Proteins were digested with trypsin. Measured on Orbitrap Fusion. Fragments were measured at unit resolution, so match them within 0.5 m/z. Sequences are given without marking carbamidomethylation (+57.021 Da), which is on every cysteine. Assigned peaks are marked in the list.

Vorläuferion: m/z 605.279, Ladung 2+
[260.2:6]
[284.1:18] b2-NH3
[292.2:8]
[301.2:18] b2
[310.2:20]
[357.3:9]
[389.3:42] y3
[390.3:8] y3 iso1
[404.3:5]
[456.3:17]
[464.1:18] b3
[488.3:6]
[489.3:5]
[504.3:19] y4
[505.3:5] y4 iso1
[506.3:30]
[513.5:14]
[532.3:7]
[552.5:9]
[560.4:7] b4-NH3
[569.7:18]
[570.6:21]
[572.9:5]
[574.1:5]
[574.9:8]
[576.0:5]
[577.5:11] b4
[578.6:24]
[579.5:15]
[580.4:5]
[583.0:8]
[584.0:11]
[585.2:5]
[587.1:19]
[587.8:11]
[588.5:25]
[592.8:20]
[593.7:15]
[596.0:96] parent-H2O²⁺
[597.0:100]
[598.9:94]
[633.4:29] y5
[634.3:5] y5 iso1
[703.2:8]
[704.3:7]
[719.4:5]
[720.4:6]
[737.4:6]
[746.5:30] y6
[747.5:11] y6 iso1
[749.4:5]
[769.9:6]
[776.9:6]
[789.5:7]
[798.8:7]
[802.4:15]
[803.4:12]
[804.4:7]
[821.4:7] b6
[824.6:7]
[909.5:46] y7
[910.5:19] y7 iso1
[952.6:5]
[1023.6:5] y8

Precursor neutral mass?
The value is 1208.543 Da, the product of (m/z − 1.00728) and 2.

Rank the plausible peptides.
WNYIEDNQK - firm, 99%

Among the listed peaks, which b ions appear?
b2, b3, b4 and b6.

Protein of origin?
Indolepyruvate oxidoreductase subunit IorA (B2M23_17045, A0AAC9W4A9), residues 219 to 227; it is shared, with other genes numbering 2.